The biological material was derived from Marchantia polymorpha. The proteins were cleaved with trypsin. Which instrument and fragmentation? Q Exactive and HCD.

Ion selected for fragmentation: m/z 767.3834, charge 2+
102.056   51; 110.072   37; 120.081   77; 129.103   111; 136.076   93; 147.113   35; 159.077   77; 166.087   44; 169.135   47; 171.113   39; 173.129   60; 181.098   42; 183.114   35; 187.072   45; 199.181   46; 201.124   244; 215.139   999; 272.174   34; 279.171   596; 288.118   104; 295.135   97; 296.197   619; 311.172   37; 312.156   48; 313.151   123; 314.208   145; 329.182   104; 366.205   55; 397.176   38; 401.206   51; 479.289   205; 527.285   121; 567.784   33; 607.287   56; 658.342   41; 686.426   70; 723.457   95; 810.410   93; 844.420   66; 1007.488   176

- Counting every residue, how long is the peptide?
  Its length is 13 residues.

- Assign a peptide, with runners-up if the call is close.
  1. TGEIKEWYPTNPV (prob. 99%)

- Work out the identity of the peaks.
  y2 +PV = 215.14, y3 +N = 329.18, y5 +PT = 527.29, b2 +TG = 159.08, b3 +E = 288.12, b4 +I = 401.21, b6 +KE = 658.34, b7 +W = 844.42, b8 +Y = 1007.49, y3-H2O = 311.17, y3-NH3 = 312.16, PTN internal = 313.15, KEWY internal = 607.29, imm E = 102.06, imm Y = 136.08